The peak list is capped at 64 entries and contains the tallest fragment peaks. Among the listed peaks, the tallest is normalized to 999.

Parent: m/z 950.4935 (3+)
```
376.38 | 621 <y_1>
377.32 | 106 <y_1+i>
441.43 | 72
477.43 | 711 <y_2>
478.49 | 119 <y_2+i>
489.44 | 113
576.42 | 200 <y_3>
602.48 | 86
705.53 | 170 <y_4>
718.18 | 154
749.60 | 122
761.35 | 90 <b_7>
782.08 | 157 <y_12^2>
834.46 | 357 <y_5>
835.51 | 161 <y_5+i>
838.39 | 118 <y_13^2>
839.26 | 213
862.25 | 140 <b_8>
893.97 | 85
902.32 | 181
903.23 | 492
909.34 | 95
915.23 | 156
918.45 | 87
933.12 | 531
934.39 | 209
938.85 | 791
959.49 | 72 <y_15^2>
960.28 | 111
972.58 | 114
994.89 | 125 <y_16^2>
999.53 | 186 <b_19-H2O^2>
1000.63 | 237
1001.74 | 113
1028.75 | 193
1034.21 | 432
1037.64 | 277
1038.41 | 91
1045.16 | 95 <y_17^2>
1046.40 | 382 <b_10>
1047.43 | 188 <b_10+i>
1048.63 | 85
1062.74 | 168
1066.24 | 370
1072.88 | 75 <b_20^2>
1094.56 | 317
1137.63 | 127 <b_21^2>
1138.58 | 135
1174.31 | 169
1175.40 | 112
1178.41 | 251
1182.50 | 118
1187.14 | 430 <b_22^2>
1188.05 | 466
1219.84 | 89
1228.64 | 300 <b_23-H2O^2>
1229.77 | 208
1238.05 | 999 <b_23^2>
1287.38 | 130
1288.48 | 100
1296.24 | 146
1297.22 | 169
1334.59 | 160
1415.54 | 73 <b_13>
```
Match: SQVMDEATALQLQEGLTSIEEVTK[+229.1629] (prob. 99%)
Modifications: a TMT 6/10/11-plex tag on K24 | Elemental formula: C118[13C]4H206N29[15N]O45S | Explained intensity: 42% | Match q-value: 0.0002 | From protein: Plectin (Plec, Q9QXS1) | Protein positions: 4044-4067 | Order taken from the database: S1-A7, E14-I19

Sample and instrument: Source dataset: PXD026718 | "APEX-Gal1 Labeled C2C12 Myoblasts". The sample was prepared from Mus musculus. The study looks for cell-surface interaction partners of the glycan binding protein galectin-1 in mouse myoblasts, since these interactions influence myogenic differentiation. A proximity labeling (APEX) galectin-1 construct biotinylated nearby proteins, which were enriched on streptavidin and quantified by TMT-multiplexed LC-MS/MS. Digestion protease: trypsin. Run on Orbitrap Fusion, fragmented with CID. Low-resolution MS/MS; allow 0.5 m/z on fragment masses.